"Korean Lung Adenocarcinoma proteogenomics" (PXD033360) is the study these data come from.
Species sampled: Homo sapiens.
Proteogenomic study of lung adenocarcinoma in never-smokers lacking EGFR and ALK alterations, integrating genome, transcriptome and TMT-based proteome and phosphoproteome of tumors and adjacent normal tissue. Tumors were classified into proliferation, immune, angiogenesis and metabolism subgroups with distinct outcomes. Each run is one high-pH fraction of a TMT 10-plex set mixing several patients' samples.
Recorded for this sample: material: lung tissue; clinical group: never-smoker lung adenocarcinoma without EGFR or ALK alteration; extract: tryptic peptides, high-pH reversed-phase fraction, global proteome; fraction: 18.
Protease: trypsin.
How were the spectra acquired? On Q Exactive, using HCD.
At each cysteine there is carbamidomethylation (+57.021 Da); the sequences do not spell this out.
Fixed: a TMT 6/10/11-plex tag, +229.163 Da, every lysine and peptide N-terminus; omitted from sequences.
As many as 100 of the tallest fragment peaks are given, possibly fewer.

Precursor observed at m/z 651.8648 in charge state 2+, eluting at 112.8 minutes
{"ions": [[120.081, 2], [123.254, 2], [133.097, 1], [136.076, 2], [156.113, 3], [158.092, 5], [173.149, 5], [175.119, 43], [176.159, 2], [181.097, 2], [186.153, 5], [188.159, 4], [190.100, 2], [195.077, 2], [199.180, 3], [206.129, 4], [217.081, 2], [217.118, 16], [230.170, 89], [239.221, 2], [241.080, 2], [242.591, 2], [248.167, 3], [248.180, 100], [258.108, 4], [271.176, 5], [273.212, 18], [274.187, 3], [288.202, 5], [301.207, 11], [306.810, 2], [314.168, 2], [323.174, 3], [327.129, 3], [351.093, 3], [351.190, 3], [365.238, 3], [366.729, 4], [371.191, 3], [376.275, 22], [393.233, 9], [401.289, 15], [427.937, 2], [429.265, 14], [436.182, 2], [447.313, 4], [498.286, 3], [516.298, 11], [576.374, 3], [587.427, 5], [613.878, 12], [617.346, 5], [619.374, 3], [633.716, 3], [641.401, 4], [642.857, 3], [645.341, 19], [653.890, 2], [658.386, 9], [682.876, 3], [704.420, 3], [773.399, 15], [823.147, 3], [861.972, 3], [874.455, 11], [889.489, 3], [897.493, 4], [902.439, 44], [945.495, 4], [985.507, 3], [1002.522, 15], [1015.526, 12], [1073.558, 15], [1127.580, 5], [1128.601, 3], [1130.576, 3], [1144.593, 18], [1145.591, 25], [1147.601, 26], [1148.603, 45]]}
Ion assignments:
- 175.119: y1+ +R
- 288.202: y2+ +L
- 401.289: y3+ +L
- 658.386: y5+ +QE
- 874.455: y7+ +SE
- 945.495: y8+ +A
- 1002.522: y9+ +G
- 301.207: b1+ +A
- 429.265: b3+ +GA
- 516.298: b4+ +S
- 645.341: b5+ +E
- 773.399: b6+ +Q
- 902.439: b7+ +E
- 1015.526: b8+ +L
- 1128.601: b9+ +L
- 158.092: y1-NH3+
- 271.176: y2-NH3+
- 498.286: b4-H2O+
- 273.212: a1+
- 617.346: a5+
- 642.857: precursor-H2O++
- 371.191: internal-QEL
- 230.170: cleaved tag
Rank 1: AGASEQELLR
ID confidence: 99%
PTMs: only the fixed ones
Molecular formula: C52[13C]4H96N15[15N]O19
Mass error: +0.6 ppm
Matched intensity: 46%
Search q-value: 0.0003
Protein: Molybdenum cofactor biosynthesis protein 1 (MOCS1, Q9NZB8)
Precursor neutral mass: 1301.715 Da